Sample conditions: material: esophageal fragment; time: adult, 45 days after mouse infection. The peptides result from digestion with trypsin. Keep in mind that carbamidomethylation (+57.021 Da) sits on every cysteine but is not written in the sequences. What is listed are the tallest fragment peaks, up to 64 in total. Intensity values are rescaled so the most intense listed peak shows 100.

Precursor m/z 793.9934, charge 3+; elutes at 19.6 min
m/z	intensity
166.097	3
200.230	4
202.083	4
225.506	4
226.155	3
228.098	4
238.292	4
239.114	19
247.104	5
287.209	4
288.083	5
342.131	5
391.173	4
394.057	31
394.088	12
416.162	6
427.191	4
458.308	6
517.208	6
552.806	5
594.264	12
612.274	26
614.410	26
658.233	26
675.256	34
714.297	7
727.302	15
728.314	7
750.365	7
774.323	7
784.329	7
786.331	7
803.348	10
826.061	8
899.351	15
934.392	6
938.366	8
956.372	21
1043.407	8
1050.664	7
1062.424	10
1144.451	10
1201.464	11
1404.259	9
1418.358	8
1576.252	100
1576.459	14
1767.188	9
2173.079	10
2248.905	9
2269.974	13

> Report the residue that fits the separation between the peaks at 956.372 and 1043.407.
The difference is 87.035, which corresponds to serine (S), residue mass 87.032.

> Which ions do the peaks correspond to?
247.104 y2
675.256 y6
803.348 y7
934.392 y8
239.114 b2
427.191 b4
612.274 b6
727.302 b7
784.329 b8
899.351 b9
956.372 b10
1043.407 b11
1144.451 b12
1201.464 b13
658.233 y6-NH3
786.331 y7-NH3
1062.424 y22-H2O++
594.264 b6-H2O
938.366 b10-H2O
202.083 internal SN
226.155 internal KP
288.083 internal N[Deamidated]GD
342.131 internal PED

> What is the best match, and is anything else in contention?
HTSTGQN[Deamidated]GDGSTGTGSMKPEDSNN
Confidence: 0.99
Could also be: none in contention

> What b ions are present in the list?
b2, b4, b6, b7, b8, b9, b10, b11, b12 and b13.

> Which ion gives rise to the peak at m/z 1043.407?
Peak at m/z 1043.407, assigned b11: the first 11 residues (HTSTGQNGDGS), charge 1+.

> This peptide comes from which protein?
Polyadenylate-binding protein (G4VQ61), residues 703 to 726.